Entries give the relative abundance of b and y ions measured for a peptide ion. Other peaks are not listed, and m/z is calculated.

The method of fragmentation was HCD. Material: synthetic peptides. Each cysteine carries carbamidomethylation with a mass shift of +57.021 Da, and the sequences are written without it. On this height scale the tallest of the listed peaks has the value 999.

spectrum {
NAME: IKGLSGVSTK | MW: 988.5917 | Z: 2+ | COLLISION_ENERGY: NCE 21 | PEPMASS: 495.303
Ion m/z & Relative & Annotation \\
147.113 & 30 & y1 \\
242.186 & 639 & b2 \\
248.160 & 20 & y2 \\
299.208 & 30 & b3 \\
335.193 & 50 & y3 \\
412.292 & 50 & b4 \\
438.761 & 859 & y9++ \\
491.282 & 40 & y5 \\
499.324 & 20 & b5 \\
578.314 & 130 & y6 \\
655.414 & 20 & b7 \\
691.398 & 40 & y7 \\
748.420 & 999 & y8 \\
843.493 & 20 & b9 \\
876.515 & 30 & y9 \\
}

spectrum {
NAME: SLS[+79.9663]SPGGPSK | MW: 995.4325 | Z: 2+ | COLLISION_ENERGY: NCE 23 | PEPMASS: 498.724
Ion m/z & Relative & Annotation \\
147.113 & 50 & y1 \\
201.123 & 519 & b2 \\
234.145 & 20 & y2 \\
271.650 & 20 & y6++ \\
331.198 & 40 & y3 \\
368.122 & 90 & b3 \\
388.219 & 30 & y4 \\
445.241 & 40 & y5 \\
455.208 & 90 & y9++ \\
542.293 & 390 & y6 \\
629.325 & 180 & y7 \\
796.324 & 999 & y8 \\
}

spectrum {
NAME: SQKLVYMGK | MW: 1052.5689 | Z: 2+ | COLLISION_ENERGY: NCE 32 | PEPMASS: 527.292
Ion m/z & Relative & Annotation \\
147.113 & 270 & y1 \\
204.134 & 739 & y2 \\
216.098 & 839 & b2 \\
335.175 & 509 & y3 \\
344.193 & 110 & b3 \\
419.746 & 250 & y7++ \\
457.277 & 300 & b4 \\
483.776 & 40 & y8++ \\
498.238 & 739 & y4 \\
556.345 & 160 & b5 \\
597.307 & 659 & y5 \\
710.391 & 999 & y6 \\
719.409 & 100 & b6 \\
838.486 & 989 & y7 \\
850.449 & 60 & b7 \\
907.471 & 30 & b8 \\
966.544 & 10 & y8 \\
}

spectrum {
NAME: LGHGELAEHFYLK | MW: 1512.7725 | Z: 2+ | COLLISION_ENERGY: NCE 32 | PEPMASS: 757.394
Ion m/z & Relative & Annotation \\
147.113 & 320 & y1 \\
260.197 & 360 & y2 \\
308.172 & 569 & b3 \\
365.193 & 130 & b4 \\
423.260 & 270 & y3 \\
472.733 & 559 & b9++ \\
494.236 & 280 & b5 \\
546.267 & 500 & b10++ \\
570.329 & 250 & y4 \\
607.320 & 120 & b6 \\
627.799 & 370 & b11++ \\
672.341 & 999 & y11++ \\
678.357 & 120 & b7 \\
700.852 & 310 & y12++ \\
707.388 & 180 & y5 \\
807.400 & 240 & b8 \\
836.430 & 120 & y6 \\
907.467 & 260 & y7 \\
944.458 & 160 & b9 \\
1020.551 & 250 & y8 \\
1091.527 & 130 & b10 \\
1149.594 & 150 & y9 \\
1206.615 & 789 & y10 \\
}

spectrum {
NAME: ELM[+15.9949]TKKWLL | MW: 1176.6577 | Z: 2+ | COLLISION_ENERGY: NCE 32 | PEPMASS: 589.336
Ion m/z & Relative & Annotation \\
132.102 & 466 & y1 \\
243.134 & 699 & b2 \\
245.186 & 966 & y2 \\
390.169 & 333 & b3 \\
394.755 & 100 & y6++ \\
431.265 & 100 & y3 \\
467.247 & 133 & b7++ \\
468.273 & 999 & y7++ \\
523.789 & 699 & b8++ \\
524.815 & 699 & y8++ \\
559.360 & 533 & y4 \\
619.312 & 67 & b5 \\
687.455 & 433 & y5 \\
747.407 & 300 & b6 \\
788.503 & 833 & y6 \\
933.486 & 400 & b7 \\
935.538 & 533 & y7 \\
1046.570 & 100 & b8 \\
}

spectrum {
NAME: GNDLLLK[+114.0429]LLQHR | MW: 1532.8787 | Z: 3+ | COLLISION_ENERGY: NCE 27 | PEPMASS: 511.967
Ion m/z & Relative & Annotation \\
172.072 & 220 & b2 \\
175.119 & 60 & y1 \\
277.164 & 40 & y4++ \\
287.099 & 250 & b3 \\
312.178 & 90 & y2 \\
333.706 & 50 & y5++ \\
400.183 & 60 & b4 \\
440.236 & 200 & y3 \\
454.775 & 260 & y6++ \\
511.317 & 669 & y7++ \\
513.267 & 30 & b5 \\
553.320 & 150 & y4 \\
567.859 & 999 & y8++ \\
624.401 & 519 & y9++ \\
626.351 & 10 & b6 \\
666.405 & 200 & y5 \\
681.914 & 999 & y10++ \\
738.936 & 10 & y11++ \\
868.489 & 10 & b7 \\
908.542 & 70 & y6 \\
981.573 & 10 & b8 \\
1021.627 & 30 & y7 \\
}

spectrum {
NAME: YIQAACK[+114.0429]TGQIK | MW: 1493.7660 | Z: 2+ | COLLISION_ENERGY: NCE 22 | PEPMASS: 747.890
Ion m/z & Relative & Annotation \\
147.113 & 140 & y1 \\
260.197 & 110 & y2 \\
277.155 & 200 & b2 \\
388.255 & 30 & y3 \\
405.213 & 380 & b3 \\
445.277 & 180 & y4 \\
476.250 & 220 & b4 \\
545.787 & 40 & y9++ \\
546.325 & 130 & y5 \\
547.287 & 170 & b5 \\
609.817 & 999 & y10++ \\
618.296 & 30 & b10++ \\
666.359 & 130 & y11++ \\
674.838 & 60 & b11++ \\
707.318 & 80 & b6 \\
788.462 & 140 & y6 \\
948.493 & 569 & y7 \\
949.456 & 200 & b7 \\
1019.530 & 579 & y8 \\
1050.504 & 90 & b8 \\
1090.567 & 729 & y9 \\
1107.525 & 50 & b9 \\
1218.626 & 360 & y10 \\
1235.584 & 90 & b10 \\
1348.668 & 140 & b11 \\
}

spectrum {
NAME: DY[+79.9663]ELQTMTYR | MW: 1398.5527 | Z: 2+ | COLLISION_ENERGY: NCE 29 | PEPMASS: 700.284
Ion m/z & Relative & Annotation \\
175.119 & 110 & y1 \\
338.182 & 130 & y2 \\
359.064 & 519 & b2 \\
439.230 & 290 & y3 \\
488.106 & 999 & b3 \\
570.270 & 280 & y4 \\
601.191 & 190 & b4 \\
671.318 & 899 & y5 \\
729.249 & 40 & b5 \\
799.377 & 829 & y6 \\
830.297 & 40 & b6 \\
912.461 & 500 & y7 \\
1041.503 & 390 & y8 \\
}